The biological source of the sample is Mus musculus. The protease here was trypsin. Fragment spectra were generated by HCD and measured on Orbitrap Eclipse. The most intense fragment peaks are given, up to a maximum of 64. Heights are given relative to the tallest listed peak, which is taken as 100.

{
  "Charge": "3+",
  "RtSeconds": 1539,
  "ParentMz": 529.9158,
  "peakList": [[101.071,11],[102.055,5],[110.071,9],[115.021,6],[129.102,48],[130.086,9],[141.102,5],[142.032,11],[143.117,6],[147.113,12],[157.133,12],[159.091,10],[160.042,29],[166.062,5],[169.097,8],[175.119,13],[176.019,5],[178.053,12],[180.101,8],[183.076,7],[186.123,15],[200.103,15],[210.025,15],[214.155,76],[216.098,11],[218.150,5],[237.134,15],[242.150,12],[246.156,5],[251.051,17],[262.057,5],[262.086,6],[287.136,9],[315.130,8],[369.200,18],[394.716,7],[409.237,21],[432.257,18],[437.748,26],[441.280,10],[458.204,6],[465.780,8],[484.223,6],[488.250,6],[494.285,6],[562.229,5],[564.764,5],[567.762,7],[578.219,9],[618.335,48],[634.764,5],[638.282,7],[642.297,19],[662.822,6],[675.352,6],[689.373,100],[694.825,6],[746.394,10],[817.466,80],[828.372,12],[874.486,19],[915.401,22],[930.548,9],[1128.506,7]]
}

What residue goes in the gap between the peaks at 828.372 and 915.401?
The match is serine (S): gap 87.029, residue mass 87.032.

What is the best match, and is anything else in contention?
AQIM[Oxidation]NVSWSADH[Carbamidomethyl]R (prob. 90%)

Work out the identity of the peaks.
| m/z | ion |
|---|---|
| 101.071 | Q immonium |
| 110.071 | H immonium |
| 159.091 | W immonium |
| 175.119 | y1 |
| 183.076 | b2-NH3 |
| 200.103 | b2 |
| 369.200 | y2 |
| 458.204 | y7²⁺ |
| 484.223 | y3 |
| 564.764 | y9²⁺ |
| 638.282 | y10²⁺ |
| 642.297 | y5 |
| 662.822 | y11-CH4SO²⁺ |
| 694.825 | y11²⁺ |
| 828.372 | y6 |
| 915.401 | y7 |
| 1128.506 | y9 |

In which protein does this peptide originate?
Lipoamide acyltransferase component of branched-chain alpha-keto acid dehydrogenase complex, mitochondrial (Dbt, P53395), residues 441 to 453.

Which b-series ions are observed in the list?
b2.